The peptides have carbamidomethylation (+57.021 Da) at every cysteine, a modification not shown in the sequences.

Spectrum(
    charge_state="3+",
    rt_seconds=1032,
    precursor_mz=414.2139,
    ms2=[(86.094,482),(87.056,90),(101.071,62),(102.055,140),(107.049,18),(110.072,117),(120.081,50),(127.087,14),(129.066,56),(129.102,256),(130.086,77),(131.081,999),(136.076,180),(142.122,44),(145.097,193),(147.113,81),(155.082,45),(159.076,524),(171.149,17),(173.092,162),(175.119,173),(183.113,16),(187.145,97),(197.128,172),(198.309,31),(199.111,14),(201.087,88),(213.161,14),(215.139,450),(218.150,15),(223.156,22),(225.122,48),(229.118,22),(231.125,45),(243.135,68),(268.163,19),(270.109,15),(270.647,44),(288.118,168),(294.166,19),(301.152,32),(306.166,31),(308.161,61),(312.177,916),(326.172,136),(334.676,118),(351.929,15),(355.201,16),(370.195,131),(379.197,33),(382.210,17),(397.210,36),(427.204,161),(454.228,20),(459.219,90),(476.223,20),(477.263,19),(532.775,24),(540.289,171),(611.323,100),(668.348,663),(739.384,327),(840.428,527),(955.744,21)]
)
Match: SAEITAGAIDHR (0.99)
Modifications: none
Formula: C51H85N17O19
Monoisotopic mass: 1239.6208 Da
Precursor mass error: -0.7 ppm
Backbone bonds with an ion: 10 of 11
Protein's organism: Sordaria macrospora
Neutral mass: 1239.620 Da
Cleavage: one end was not made by the enzyme
Ions assigned: 86.094 = imm. L/I; 101.071 = int. AG-CO; 102.055 = imm. E; 110.072 = imm. H; 129.066 = int. AG; 131.081 = a_2; 145.097 = int. TA-CO; 155.082 = int. TA-H2O; 159.076 = b_2; 173.092 = int. TA; 175.119 = y_1; 187.145 = int. IT-CO; 197.128 = int. IT-H2O; 201.087 = int. AE; 215.139 = int. IT; 225.122 = int. EI-H2O; 229.118 = int. ID; 243.135 = int. EI; 270.109 = b_3-H2O; 270.647 = y_4++; 288.118 = b_3; 294.166 = y_2-H2O; 301.152 = int. TAGA; 306.166 = y_5++; 312.177 = y_2; 334.676 = y_6++; 370.195 = y_7++; 427.204 = y_3; 477.263 = y_9++; 532.775 = y_10-H2O++; 540.289 = y_4; 611.323 = y_5; 668.348 = y_6; 739.384 = y_7; 840.428 = y_8

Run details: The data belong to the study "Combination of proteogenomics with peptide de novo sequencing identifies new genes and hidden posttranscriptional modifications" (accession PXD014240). Sampled organism(s): Sordaria macrospora. Sample details: strain: R19027 (wild type); genotype: wild type; genome: PRJNA391581; material: mycelium; time: 7 days; medium: BMM liquid medium; method: trypsin digestion, pH 8. The proteins had been digested by trypsin.